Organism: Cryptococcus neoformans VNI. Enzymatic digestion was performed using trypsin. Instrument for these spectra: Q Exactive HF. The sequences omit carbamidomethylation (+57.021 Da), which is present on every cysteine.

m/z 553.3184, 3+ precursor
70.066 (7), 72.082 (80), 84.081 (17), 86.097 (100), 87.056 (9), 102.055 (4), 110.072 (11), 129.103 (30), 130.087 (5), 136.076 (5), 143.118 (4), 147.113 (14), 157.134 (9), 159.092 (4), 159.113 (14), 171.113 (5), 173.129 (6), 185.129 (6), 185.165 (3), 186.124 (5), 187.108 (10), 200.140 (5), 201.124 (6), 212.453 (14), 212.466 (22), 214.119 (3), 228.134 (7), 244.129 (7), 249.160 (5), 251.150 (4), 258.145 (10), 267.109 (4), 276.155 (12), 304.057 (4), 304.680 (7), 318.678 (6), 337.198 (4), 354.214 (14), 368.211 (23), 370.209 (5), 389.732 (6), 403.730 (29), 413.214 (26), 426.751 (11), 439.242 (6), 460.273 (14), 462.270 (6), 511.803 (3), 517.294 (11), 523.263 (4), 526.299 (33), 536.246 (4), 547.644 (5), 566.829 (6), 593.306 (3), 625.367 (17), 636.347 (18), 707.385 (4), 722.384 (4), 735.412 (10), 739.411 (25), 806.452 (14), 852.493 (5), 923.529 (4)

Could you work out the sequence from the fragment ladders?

A neutral mass of 1656.933 Da follows from the precursor at m/z 553.3184 with charge 3+.

The y series is read from the C-terminus and starts from water plus a proton (19.018):
y1 147.113: +128.095 = K
y2 276.155: +129.042 = E
y3 413.214: +137.059 = H
y4 526.299: +113.085 = L/I
y5 625.367: +99.068 = V
y6 739.411: +114.044 = N
y7 852.493: +113.082 = L/I
y8 923.529: +71.036 = A
Last y ion to MH+: 734.41 = residues left unassigned

In the b series, reading runs from the N-terminus and begins at a proton (1.007):
b2 200.140: +199.133 = tentatively A + K, order unknown
b3 337.198: +137.058 = H
b(n) 523.263: +186.065 = tentatively W, or A + D, or E + G, order unknown
b(n) 636.347: +113.084 = L/I
b(n) 735.412: +99.065 = V
b(n) 806.452: +71.040 = A

The steps fix [gap 199.133]H[gap 186.065]LVALNVLHEK, where a mass stands for residues that they leave open. I and L are not distinguished.

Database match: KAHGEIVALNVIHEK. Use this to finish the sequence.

Gap 199.133 -> KA (199.132)
Gap 186.065 -> GE (186.064)
Total: 1656.931 Da calculated, 1656.933 Da from the precursor.

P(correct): 99%
Fragment assignments:
* 147.113 = y1
* 276.155 = y2
* 413.214 = y3
* 526.299 = y4
* 625.367 = y5
* 739.411 = y6
* 370.209 = y6^2
* 852.493 = y7
* 426.751 = y7^2
* 923.529 = y8
* 462.270 = y8^2
* 511.803 = y9^2
* 200.140 = b2
* 337.198 = b3
* 523.263 = b5
* 636.347 = b6
* 318.678 = b6^2
* 735.412 = b7
* 368.211 = b7^2
* 806.452 = b8
* 403.730 = b8^2
* 460.273 = b9^2
* 517.294 = b10^2
* 566.829 = b11^2
* 129.103 = y1-H2O
* 130.087 = y1-NH3
* 258.145 = y2-H2O
* 722.384 = y6-NH3
* 547.644 = precursor-NH3^3
* 143.118 = int. VA-CO
* 157.134 = int. AL-CO
* 171.113 = int. VA
* 185.129 = int. AL
* 186.124 = int. NV-CO
* 214.119 = int. NV
* 228.134 = int. LN
* 251.150 = int. IH
* 267.109 = int. HE
* 72.082 = imm V
* 84.081 = imm K-NH3
* 86.097 = imm L/I
* 87.056 = imm N
* 102.055 = imm E
* 110.072 = imm H